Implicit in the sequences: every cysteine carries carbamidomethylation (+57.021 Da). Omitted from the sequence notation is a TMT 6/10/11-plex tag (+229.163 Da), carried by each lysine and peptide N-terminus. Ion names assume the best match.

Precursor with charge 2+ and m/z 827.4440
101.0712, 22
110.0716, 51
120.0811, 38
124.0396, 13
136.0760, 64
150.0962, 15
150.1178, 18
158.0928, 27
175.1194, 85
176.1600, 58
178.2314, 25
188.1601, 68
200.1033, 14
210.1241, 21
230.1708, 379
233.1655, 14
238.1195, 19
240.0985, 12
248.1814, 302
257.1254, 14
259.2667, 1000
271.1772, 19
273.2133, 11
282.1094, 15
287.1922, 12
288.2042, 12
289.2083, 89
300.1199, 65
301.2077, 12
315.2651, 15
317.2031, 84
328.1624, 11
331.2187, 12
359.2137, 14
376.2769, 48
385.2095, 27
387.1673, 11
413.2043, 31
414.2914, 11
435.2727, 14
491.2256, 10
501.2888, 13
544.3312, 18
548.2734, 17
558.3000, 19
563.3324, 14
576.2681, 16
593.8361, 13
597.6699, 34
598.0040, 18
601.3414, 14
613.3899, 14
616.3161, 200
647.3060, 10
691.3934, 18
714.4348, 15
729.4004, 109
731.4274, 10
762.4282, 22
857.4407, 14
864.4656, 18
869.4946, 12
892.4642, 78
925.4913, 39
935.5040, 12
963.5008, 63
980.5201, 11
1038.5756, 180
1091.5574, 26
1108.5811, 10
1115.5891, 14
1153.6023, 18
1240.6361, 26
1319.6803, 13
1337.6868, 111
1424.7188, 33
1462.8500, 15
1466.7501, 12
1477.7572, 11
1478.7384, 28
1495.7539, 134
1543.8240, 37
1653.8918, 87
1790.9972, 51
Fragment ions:
immonium Q 101.07
immonium F 120.08
immonium Y 136.08
y1-NH3 158.09
y1 175.12
whole tag 230.17
y2-NH3 271.18
int PSD-H2O 282.11
y2 288.20
a1 289.21
int PSD 300.12
b1 317.20
int AQQ 328.16
int PSDI 413.20
y3 435.27
int YAQQ 491.23
b3 501.29
y4 563.33
int PSDIY 576.27
b4 616.32
int PSDIYA 647.31
y5 691.39
b5 729.40
y6 762.43
a6 864.47
b6 892.46
y7 925.49
a7 935.50
b7 963.50
y8 1038.58
b8 1091.56
y9 1153.60
y10 1240.64
y11-H2O 1319.68
y11 1337.69
parent 1653.89
First choice: SPSDIYAQQFLR
Estimated confidence: 0.99
Modified residues: only the fixed ones; Molecular formula: C72[13C]4H117N18[15N]O22; Calculated monoisotopic mass: 1652.8725 Da; Precursor error: +0.6 ppm; Matched intensity: 46%; Bonds covered: 11 of 11; Protein match: Homoserine dehydrogenase (hom, P19582); Neutral mass: 1652.873 Da; Stretches of unproven order: none

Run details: The material is from Bacillus subtilis PY79. Conditions of this sample: strain: PY79; material: mature spores; extract: high pH reversed-phase peptide fraction; fraction: 4. Proteins were subjected to digestion with trypsin. The peptides were measured on Orbitrap Fusion.